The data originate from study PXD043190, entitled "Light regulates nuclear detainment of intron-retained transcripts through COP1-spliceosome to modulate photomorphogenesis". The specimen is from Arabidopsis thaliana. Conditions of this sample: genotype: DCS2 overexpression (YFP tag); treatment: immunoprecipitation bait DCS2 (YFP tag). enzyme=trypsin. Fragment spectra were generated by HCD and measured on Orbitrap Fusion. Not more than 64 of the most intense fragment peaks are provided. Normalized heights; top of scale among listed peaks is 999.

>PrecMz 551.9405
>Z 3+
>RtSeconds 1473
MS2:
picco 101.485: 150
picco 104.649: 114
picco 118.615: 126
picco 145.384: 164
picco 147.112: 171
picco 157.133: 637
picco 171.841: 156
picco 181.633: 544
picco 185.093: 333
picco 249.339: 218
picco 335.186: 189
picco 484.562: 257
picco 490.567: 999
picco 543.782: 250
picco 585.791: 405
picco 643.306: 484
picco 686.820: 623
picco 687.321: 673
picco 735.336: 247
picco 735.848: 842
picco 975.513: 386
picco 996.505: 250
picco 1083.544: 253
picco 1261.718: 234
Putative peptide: LAPSDSSGSYTRPTSK 0.99
Mods: none
Molecular formula: C69H112N20O27
Monoisotopic mass: 1652.8006 Da
Precursor error: -0.5 ppm
Cleavages seen: 8 of 15
Precursor neutral mass: 1652.800 Da
Cleavage: one end was not made by the enzyme
Residues the ladder does not order: L1-A2, G8-P13, T14-S15
Interpreted peaks:
m/z 147.112: y1
m/z 157.133: a2
m/z 335.186: y3
m/z 490.567: y14^3
m/z 585.791: y11^2
m/z 643.306: y12^2
m/z 686.820: y13^2
m/z 687.321: y13^2 iso1
m/z 735.336: y14^2
m/z 996.505: y9
m/z 1083.544: y10